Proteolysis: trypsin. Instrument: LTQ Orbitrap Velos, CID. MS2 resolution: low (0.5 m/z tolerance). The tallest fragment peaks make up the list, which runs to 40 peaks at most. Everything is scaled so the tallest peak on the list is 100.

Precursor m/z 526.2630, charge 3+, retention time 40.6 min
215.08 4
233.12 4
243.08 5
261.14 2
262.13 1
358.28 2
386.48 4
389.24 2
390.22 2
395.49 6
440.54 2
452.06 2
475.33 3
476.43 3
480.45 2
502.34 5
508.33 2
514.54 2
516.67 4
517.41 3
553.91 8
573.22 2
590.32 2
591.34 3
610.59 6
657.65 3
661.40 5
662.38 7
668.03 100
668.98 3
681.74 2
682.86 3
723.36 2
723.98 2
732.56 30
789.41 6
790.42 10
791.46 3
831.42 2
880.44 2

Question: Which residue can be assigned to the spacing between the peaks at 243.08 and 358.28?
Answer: For a gap of 115.20, the match is aspartate (D), with residue mass 115.03.

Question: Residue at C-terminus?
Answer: Residue: lysine (K).

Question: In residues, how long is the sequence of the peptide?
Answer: Residue count: 13.

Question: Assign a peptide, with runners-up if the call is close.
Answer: IEDIFKEEAPEEK
P(correct): 99%

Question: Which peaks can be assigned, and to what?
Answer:
  215.08 a2
  243.08 b2
  358.28 b3
  502.34 y4
  553.91 y9++
  610.59 y10++
  668.03 y11++
  732.56 y12++
  831.42 y7

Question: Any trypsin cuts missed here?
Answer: 1 altogether: after K6.

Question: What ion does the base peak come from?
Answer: Identity of m/z 668.03: y11++ - the last 11 residues (DIFKEEAPEEK), charge 2+.

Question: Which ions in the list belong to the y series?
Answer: y4, y7, y9, y10, y11 and y12.

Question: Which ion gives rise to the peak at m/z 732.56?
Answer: At m/z 732.56 the ion is y12++, which denotes the last 12 residues (EDIFKEEAPEEK), charge 2+.